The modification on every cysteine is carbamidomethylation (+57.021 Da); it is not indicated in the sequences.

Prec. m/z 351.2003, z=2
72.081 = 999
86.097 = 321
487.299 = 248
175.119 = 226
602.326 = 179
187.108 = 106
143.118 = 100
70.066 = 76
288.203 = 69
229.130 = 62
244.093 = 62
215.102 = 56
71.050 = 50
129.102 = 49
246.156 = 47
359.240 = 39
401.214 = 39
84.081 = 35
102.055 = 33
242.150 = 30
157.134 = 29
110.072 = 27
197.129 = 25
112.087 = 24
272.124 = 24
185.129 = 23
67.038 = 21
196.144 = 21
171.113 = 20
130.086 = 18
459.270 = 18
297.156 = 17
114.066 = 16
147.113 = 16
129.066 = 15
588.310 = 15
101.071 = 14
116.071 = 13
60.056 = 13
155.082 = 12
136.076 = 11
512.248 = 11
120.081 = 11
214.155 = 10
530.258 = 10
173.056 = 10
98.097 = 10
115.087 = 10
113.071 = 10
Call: VDGALAR
Probability: 99%
Calculated mass: 700.3868 Da
Error: -1.1 ppm
Matched intensity: 76%
Bonds covered: 6 of 6
Neutral mass: 700.386 Da
Residues the ladder does not order: none
Assigned peaks: V immonium = 72.08 | L/I immonium = 86.10 | internal GA-28 = 101.07 | R-17 immonium = 112.09 | internal GA = 129.07 | internal AL-28 = 157.13 | internal DG = 173.06 | y_1 = 175.12 | internal AL = 185.13 | a_2 = 187.11 | b_2 = 215.10 | y_2-17 = 229.13 | internal GAL = 242.15 | internal DGA = 244.09 | y_2 = 246.16 | b_3 = 272.12 | y_3 = 359.24 | y_5 = 487.30 | y_6 = 602.33

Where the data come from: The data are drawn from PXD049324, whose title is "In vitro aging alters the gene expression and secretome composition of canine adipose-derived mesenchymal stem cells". Derived from Canis lupus familiaris. Recorded for this sample: strain: adipose-derived mesenchymal stem cells; material: secretome (conditioned culture medium); health: healthy donor; medium: serum-free DMEM low glucose, 48 h; extract: TCA/deoxycholate protein precipitation, trypsin digest. The proteins had been digested by trypsin. Instrument of acquisition: Q Exactive Plus.